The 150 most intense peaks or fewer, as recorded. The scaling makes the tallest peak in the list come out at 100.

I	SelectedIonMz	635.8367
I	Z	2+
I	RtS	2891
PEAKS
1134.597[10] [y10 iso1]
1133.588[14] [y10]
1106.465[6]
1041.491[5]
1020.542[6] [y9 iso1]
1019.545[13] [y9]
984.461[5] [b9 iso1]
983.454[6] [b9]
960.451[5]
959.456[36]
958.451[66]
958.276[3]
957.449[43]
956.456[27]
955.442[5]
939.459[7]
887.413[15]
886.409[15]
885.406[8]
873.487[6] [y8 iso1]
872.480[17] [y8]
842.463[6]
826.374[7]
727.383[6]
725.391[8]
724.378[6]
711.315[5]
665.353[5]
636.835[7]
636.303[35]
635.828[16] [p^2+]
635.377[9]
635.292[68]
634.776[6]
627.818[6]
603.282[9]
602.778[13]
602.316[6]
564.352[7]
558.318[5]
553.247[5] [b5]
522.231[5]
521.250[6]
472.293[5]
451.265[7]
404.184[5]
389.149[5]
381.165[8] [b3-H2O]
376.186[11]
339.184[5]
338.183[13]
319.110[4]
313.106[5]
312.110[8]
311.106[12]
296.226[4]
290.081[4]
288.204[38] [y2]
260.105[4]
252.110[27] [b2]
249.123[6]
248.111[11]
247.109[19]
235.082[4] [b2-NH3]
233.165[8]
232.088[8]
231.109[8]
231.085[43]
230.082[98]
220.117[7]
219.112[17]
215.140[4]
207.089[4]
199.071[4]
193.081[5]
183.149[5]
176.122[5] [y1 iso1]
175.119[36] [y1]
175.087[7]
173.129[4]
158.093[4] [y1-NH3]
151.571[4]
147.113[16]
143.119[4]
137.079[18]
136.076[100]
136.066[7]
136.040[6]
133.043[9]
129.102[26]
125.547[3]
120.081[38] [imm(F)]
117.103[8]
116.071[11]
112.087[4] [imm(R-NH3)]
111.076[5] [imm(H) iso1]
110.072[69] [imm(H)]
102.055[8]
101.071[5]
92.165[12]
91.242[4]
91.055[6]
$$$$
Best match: HNFGPITTDIR
Assignment confidence: 99%
Modifications: none
Error: +9.6 ppm
Intensity explained: 24%
Bond coverage: 6 of 10
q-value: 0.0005
Protein: Mitochondrial peptide methionine sulfoxide reductase (Msra, Q9D6Y7)
Species: Mus musculus
Neutral mass: 1269.659 Da
Stretches of unproven order: G4-P5, I6-D9

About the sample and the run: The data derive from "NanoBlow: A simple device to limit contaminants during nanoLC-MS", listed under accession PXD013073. Sample organism: Mus musculus. Sample details: material: brain tryptic digest; dose: 100 ng peptide injected. The digestion used trypsin. The peptide ions were fragmented by HCD; the mass spectrometer was Q Exactive.